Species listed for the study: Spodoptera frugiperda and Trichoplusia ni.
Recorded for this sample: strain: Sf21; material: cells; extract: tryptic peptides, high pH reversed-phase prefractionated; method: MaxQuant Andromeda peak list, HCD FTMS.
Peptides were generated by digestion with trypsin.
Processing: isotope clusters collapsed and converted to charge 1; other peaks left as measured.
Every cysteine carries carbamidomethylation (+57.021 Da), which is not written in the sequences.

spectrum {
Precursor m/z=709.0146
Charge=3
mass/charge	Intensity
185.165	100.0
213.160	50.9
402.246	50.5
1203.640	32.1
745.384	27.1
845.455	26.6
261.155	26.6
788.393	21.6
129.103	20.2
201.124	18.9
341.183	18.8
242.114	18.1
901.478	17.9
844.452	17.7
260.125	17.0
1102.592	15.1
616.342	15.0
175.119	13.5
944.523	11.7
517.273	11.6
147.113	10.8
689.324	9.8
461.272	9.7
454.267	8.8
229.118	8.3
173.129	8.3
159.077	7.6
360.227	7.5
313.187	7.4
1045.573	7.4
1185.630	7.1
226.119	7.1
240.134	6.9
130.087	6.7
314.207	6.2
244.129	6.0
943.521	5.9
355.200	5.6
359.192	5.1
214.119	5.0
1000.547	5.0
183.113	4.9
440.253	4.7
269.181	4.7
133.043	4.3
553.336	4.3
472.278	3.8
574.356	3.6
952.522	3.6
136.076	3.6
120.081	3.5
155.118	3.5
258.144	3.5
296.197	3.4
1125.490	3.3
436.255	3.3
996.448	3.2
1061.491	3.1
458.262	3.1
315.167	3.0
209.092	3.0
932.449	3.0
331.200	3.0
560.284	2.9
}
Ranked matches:
1) KGPNYEVIVEDCM(+15.99)LTVNK	secure, 99%
Calculated mass: 2124.0231 Da
Precursor mass error: -0.5 ppm
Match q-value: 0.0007
Neutral mass: 2124.022 Da
Fragment matches: 129.103 -> y1-H2O, 130.087 -> y1-NH3, 133.043 -> imm C(cam), 136.076 -> imm Y, 147.113 -> y1, 244.129 -> y2-NH3, 261.155 -> y2, 360.227 -> y3, 461.272 -> y4, 560.284 -> b5, 574.356 -> y5, 689.324 -> b6, 788.393 -> b7, 901.478 -> b8, 932.449 -> y8-CH4SO, 996.448 -> y8, 1000.547 -> b9, 1061.491 -> y9-CH4SO, 1125.490 -> y9